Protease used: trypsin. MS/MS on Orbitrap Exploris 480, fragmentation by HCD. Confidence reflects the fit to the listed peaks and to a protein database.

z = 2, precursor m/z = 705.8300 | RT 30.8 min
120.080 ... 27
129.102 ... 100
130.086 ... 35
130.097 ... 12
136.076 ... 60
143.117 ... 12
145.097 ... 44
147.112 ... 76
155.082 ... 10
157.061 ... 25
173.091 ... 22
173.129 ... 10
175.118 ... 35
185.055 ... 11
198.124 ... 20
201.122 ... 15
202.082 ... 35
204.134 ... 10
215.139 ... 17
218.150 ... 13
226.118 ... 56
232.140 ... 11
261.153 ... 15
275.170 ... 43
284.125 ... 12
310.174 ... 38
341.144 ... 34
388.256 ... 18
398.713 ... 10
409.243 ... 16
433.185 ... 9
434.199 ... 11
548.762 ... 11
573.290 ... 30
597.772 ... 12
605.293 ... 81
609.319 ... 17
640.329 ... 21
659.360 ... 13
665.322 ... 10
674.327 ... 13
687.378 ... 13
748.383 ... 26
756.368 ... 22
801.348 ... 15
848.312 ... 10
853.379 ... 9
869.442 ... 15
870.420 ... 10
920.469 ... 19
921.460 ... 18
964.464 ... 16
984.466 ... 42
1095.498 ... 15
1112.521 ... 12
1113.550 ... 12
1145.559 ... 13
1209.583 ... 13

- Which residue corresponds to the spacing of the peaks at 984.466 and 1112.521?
  A difference of 128.055 is observed; it matches glutamine (Q), residue mass 128.059.

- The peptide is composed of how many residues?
  The peptide is 12 residues long.

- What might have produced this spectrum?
  SNPQDIM(+15.99)AEVYK [high, 99%]

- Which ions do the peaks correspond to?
  y1 = 147.112; y2 = 310.174; y3 = 409.243; y5 = 609.319; y7 = 869.442; y8 = 984.466; y9 = 1112.521; y10 = 1209.583; y10^2 = 605.293; b2 = 202.082; y1-H2O = 129.102; y1-NH3 = 130.086; y8-CH4SO = 920.469; y9-NH3 = 1095.498; y10-CH4SO^2 = 573.290; b2-NH3 = 185.055; PQD internal = 341.144; imm. Y = 136.076

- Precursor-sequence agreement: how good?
  -3.0 ppm, based on a calculated m/z of 705.8321.

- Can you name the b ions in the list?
  b2.

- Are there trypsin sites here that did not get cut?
  No site was missed.

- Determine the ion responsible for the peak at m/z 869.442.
  m/z 869.442 is identified as y7, representing the last 7 residues (IMAEVYK), charge 1+.